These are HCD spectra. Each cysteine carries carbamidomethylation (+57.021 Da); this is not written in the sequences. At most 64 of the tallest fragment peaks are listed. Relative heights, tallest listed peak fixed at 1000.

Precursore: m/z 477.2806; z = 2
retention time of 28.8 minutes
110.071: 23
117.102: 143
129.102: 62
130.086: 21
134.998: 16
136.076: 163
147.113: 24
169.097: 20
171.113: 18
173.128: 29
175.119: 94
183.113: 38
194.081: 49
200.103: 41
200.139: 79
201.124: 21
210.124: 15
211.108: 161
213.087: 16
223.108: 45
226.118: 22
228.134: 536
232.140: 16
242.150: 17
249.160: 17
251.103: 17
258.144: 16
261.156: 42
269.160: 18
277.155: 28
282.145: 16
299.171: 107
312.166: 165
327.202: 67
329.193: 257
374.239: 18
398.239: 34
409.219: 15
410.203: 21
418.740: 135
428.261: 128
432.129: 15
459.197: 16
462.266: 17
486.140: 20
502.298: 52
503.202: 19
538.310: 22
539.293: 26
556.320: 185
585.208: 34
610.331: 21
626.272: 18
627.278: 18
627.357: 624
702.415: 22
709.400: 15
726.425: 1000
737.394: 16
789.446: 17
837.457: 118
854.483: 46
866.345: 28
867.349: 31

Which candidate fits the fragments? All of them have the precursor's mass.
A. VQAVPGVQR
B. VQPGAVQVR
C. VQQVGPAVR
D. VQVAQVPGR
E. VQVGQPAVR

Best fit: D
Ion matches (b and y): 7 for A, 4 for B, 4 for C, 11 for D and 6 for E.

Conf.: 0.99
Matched peaks: internal VA (171.113); y1 (175.119); internal AQ (200.103); a2 (200.139); b2-18 (210.124); b2-17 (211.108); b2 (228.134); y2 (232.140); internal QVA (299.171); y3-17 (312.166); b3 (327.202); y3 (329.193); b4 (398.239); y4 (428.261); y5-17 (539.293); y5 (556.320); y6-17 (610.331); y6 (627.357); y7-17 (709.400); y7 (726.425); y8-17 (837.457); y8 (854.483)